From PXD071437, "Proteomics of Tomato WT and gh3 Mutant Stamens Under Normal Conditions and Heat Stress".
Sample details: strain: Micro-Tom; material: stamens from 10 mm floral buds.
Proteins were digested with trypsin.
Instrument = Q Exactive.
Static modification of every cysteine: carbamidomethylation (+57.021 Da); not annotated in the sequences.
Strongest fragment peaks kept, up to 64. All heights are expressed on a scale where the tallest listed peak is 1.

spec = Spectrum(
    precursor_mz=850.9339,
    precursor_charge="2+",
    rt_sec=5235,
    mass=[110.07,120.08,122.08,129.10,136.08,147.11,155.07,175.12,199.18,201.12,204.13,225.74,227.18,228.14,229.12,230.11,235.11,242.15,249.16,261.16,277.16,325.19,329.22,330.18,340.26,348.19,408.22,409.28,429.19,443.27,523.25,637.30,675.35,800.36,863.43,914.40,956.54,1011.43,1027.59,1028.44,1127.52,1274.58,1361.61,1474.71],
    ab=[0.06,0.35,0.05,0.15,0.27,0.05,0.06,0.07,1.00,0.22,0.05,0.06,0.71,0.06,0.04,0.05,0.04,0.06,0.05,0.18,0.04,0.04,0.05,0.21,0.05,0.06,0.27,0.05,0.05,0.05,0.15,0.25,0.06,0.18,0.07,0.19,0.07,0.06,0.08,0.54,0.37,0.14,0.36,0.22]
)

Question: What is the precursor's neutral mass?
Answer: 1699.853 Da [(m/z − 1.00728) × 2].

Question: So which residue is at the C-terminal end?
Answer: Lysine, i.e. K.

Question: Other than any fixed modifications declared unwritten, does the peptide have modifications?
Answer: No, nothing to report.

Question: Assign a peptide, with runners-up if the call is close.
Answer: LILSFVNNYNDFGGK, secure

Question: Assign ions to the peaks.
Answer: 120.08 F immonium | 129.10 y1-H2O+ | 136.08 Y immonium | 147.11 y1+ | 199.18 a2+ | 201.12 int LS | 204.13 y2+ | 227.18 b2+ | 235.11 int SF | 261.16 y3+ | 330.18 int LSF-H2O | 340.26 b3+ | 348.19 int LSF | 408.22 y4+ | 409.28 b4-H2O+ | 523.25 y5+ | 637.30 y6+ | 800.36 y7+ | 914.40 y8+ | 1011.43 y9-NH3+ | 1028.44 y9+ | 1127.52 y10+ | 1274.58 y11+ | 1361.61 y12+ | 1474.71 y13+

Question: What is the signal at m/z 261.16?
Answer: At m/z 261.16: y3+, corresponding to the last 3 residues (GGK), charge 1+.

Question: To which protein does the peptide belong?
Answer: Mannan endo-1,4-beta-mannosidase 2 (MAN2, Q9FZ03), residues 134 to 148; the same sequence is also encoded elsewhere (other genes: 1).

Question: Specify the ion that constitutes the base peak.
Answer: The m/z 199.18 peak is a2+, meaning the first 2 residues (LI), charge 1+, minus CO.

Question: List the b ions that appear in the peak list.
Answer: b2 and b3.